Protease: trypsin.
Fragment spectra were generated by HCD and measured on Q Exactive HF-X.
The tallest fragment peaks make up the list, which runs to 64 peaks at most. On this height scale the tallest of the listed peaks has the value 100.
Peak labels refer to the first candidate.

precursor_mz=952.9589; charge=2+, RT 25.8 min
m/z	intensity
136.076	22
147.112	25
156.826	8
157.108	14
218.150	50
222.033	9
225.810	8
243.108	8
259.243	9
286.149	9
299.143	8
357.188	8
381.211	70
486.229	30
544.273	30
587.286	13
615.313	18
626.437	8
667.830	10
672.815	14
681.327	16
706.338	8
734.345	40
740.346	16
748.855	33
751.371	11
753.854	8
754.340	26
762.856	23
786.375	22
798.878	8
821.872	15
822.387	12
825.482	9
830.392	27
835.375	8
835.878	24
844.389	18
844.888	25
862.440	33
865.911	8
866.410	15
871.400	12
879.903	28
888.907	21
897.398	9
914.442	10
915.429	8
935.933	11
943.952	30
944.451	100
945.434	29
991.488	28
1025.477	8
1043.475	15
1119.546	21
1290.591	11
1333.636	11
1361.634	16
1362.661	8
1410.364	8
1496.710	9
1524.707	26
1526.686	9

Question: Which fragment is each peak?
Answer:
944.45,precursor-NH3^2+
381.21,y3
218.15,y2
734.35,b6
862.44,b7
486.23,b4
943.95,precursor-H2O^2+
544.27,y4
991.49,b8
879.90,b15^2+
754.34,b13-NH3^2+
1524.71,b13
844.89,b14^2+ iso1
147.11,y1
835.88,b14-NH3^2+
762.86,b13^2+
136.08,Imm-Y
786.38,y7
1119.55,b9
844.39,b14^2+
615.31,y5
1361.63,b12
681.33,b12^2+
1043.48,y9
866.41,y15-H2O^2+ iso1
672.82,b12-NH3^2+
587.29,b5
871.40,b15-NH3^2+
1290.59,b11
914.44,y8
286.15,b2
897.40,y8-NH3
1496.71,a13
243.11,internal GNA
357.19,b3
1025.48,y9-H2O
865.91,y15-H2O^2+
753.85,b13-H2O^2+
835.38,b14-H2O^2+

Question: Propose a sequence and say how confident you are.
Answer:
* REAETFKEQGNAYYAK | 0.99

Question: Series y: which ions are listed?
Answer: y1, y2, y3, y4, y5, y7, y8 and y9.

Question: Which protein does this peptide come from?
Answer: DnaJ homolog subfamily C member 7 (DNAJC7, Q99615), residues 26 to 41.

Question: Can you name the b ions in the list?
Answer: b2, b3, b4, b5, b6, b7, b8, b9, b11, b12, b13, b14 and b15.

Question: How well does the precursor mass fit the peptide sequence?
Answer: A theoretical m/z of 952.9605 puts the error at -1.7 ppm.